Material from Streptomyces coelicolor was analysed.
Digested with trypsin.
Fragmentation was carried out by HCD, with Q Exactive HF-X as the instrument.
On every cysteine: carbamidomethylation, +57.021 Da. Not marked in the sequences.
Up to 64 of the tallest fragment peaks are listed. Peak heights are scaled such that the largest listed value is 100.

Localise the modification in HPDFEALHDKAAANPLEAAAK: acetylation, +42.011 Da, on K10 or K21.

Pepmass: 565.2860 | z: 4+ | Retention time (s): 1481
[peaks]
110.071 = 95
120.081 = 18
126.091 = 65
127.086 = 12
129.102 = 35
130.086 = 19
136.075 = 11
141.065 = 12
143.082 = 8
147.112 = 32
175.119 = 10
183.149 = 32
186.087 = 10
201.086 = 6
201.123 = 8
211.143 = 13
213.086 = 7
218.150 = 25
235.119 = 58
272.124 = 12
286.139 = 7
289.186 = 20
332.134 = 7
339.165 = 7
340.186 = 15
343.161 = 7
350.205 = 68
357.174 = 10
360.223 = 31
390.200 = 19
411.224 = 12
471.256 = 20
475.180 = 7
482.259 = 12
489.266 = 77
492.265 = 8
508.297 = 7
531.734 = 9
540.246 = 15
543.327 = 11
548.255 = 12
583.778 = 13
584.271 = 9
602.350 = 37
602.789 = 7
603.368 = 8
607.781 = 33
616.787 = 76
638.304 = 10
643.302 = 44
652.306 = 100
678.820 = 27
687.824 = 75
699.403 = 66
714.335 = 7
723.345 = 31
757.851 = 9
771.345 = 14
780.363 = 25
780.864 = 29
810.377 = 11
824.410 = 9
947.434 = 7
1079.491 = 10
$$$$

Site assignment: K10 (HPDFEALHDK(ac)AAANPLEAAAK). Compatible with y5 at 489.266, b10^2+ at 616.787 and b11^2+ at 652.306: K10. Not compatible: K21.

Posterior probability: 99%
Annotation:
110.07: imm H
120.08: imm F
126.09: imm K(ac)-NH3
129.10: y1-H2O
130.09: y1-NH3
143.08: AA internal
147.11: y1
183.15: PL-CO internal
186.09: AN internal
201.09: EA internal
201.12: y2-NH3
211.14: PL internal
213.09: PD internal
218.15: y2
235.12: b2
272.12: EAA internal
286.14: DK(ac) internal
289.19: y3
332.13: b3-H2O
340.19: PLE internal
343.16: EAAA internal
350.21: y7^2+
357.17: DK(ac)A internal
360.22: y4
411.22: PLEA internal
471.26: y5-H2O
482.26: PLEAA internal
489.27: y5
531.73: b9^2+
602.35: y6
607.78: b10-H2O^2+
616.79: b10^2+
643.30: b11-H2O^2+
652.31: b11^2+
678.82: b12-H2O^2+
687.82: b12^2+
699.40: y7
714.34: b13-H2O^2+
723.35: b13^2+
780.36: b14^2+
780.86: b14^2+ M+1
810.38: b7
947.43: b8